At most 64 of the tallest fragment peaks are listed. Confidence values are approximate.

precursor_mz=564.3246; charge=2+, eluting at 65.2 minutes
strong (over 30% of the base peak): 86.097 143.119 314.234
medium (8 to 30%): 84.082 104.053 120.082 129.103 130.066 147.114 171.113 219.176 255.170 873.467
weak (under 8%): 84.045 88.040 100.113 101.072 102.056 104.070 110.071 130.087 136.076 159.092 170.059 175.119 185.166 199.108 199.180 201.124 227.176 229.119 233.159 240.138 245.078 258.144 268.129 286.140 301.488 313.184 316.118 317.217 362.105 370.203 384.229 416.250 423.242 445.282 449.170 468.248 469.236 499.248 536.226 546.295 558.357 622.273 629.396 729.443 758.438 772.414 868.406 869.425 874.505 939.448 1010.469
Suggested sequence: [Formyl]-LLDEAIQAVK [90%]
Monoisotopic mass: 1126.6234 Da | Error: +10.0 ppm | Share of listed intensity explained: 39% | Cleavages seen: 7 of 9 | Source protein: Vacuolar protein sorting-associated protein 35 (VPS35, Q96QK1) | Species: Homo sapiens | Residues whose order the peaks leave open: L1-L2, A8-V9
What each peak is: {"86.097": "imm L/I", "147.114": "y1", "129.103": "y1-H2O", "873.467": "y8", "84.082": "imm K-NH3", "255.170": "b2", "629.396": "y6", "130.087": "y1-NH3", "758.438": "y7", "370.203": "b3", "317.217": "y3", "101.072": "imm Q", "499.248": "b4", "102.056": "imm E", "558.357": "y5", "227.176": "a2", "84.045": "imm E-H2O", "445.282": "y4", "88.040": "imm D"}

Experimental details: The sample was taken from Homo sapiens. Enzyme: trypsin. Run on Q Exactive HF, fragmented with HCD.